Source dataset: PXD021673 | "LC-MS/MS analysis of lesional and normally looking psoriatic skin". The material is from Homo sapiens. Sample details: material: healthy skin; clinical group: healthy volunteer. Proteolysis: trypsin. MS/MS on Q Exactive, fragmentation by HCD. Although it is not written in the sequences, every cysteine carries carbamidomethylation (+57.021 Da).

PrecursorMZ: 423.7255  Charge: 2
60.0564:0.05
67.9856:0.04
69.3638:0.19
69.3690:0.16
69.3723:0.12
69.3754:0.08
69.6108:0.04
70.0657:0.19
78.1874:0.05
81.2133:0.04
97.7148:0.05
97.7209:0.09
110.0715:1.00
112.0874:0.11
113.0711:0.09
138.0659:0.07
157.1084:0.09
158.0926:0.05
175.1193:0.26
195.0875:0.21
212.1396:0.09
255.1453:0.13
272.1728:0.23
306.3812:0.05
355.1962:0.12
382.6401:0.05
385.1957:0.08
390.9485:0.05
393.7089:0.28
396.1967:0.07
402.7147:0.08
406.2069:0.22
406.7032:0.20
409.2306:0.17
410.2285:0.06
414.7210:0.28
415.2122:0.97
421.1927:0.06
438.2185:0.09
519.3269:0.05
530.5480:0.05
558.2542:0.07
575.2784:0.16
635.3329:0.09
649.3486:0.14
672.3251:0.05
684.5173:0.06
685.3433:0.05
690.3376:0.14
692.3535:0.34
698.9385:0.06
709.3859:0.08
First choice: HGSRHPR
Conf.: 99%
Modified residues: none
Calculated monoisotopic mass: 845.4369 Da
Precursor mass error: -0.5 ppm
Cleavages seen: 5 of 6
Protein match: Filaggrin (FLG, P20930)
Organism: Homo sapiens
Order taken from the database: S3-R4
Identified fragments:
| m/z | ion |
|---|---|
| 70.0657 | immonium P |
| 110.0715 | immonium H |
| 112.0874 | immonium R-NH3 |
| 157.1084 | y1-H2O |
| 158.0926 | y1-NH3 |
| 175.1193 | y1 |
| 195.0875 | b2 |
| 255.1453 | y2-NH3 |
| 272.1728 | y2 |
| 355.1962 | y6++ |
| 409.2306 | y3 |
| 410.2285 | a4 |
| 414.7210 | parent-H2O++ |
| 415.2122 | parent-NH3++ |
| 421.1927 | b4-NH3 |
| 438.2185 | b4 |
| 558.2542 | b5-NH3 |
| 575.2784 | b5 |
| 635.3329 | y5-NH3 |
| 672.3251 | b6 |
| 692.3535 | y6-NH3 |
| 709.3859 | y6 |